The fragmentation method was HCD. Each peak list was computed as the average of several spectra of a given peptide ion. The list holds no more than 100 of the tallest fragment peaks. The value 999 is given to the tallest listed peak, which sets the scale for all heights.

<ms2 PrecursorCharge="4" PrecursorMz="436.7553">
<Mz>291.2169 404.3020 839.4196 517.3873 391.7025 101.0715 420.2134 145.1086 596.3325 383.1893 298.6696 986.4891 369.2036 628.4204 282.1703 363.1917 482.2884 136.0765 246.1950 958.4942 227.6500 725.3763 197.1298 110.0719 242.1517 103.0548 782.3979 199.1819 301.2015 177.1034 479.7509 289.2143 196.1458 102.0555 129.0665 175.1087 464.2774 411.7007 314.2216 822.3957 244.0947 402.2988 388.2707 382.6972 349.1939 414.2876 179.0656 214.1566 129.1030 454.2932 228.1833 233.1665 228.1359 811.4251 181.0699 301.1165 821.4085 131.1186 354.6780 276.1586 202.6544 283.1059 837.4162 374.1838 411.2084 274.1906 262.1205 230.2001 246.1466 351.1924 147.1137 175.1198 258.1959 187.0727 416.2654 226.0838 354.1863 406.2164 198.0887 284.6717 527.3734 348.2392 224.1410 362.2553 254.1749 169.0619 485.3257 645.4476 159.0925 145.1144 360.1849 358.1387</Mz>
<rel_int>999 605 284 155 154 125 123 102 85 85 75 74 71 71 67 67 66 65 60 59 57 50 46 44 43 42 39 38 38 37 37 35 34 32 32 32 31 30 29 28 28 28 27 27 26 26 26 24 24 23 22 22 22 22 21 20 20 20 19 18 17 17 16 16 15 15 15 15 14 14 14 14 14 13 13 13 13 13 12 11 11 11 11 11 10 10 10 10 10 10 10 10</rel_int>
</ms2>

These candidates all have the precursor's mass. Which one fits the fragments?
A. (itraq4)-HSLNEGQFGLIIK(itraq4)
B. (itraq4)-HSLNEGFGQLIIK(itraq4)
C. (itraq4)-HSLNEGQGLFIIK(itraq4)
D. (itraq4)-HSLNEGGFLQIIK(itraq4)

Choice D, (itraq4)-HSLNEGGFLQIIK(itraq4).

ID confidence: 0.99
Fragment matches: 101.0715 is immonium Q, 102.0555 is immonium E, 110.0719 is immonium H, 145.1086 is intact tag, 169.0619 is int EG-H2O, 187.0727 is int EG, 202.6544 is y(2)++, 214.1566 is int LQ-CO, 226.0838 is int NE-H2O, 228.1359 is int LN, 242.1517 is int LQ, 244.0947 is int NE, 254.1749 is a(1), 262.1205 is int GGF, 274.1906 is y(1)-NH3, 282.1703 is b(1), 283.1059 is int NEG-H2O, 291.2169 is y(1), 298.6696 is b(4)++, 301.1165 is int NEG, 351.1924 is b(2)-H2O, 354.1863 is b(5)-H2O++, 354.6780 is b(5)-NH3++, 358.1387 is int NEGG, 363.1917 is b(5)++, 369.2036 is b(2), 382.6972 is b(6)-H2O++, 383.1893 is b(6)-NH3++, 391.7025 is b(6)++, 404.3020 is y(2), 411.2084 is b(7)-H2O++, 411.7007 is b(7)-NH3++, 420.2134 is b(7)++, 454.2932 is a(3), 464.2774 is b(3)-H2O, 482.2884 is b(3), 517.3873 is y(3), 596.3325 is b(4), 628.4204 is y(4)-NH3, 645.4476 is y(4), 725.3763 is b(5), 782.3979 is b(6), 811.4251 is a(7), 821.4085 is b(7)-H2O, 822.3957 is b(7)-NH3, 839.4196 is b(7), 958.4942 is a(8), 986.4891 is b(8)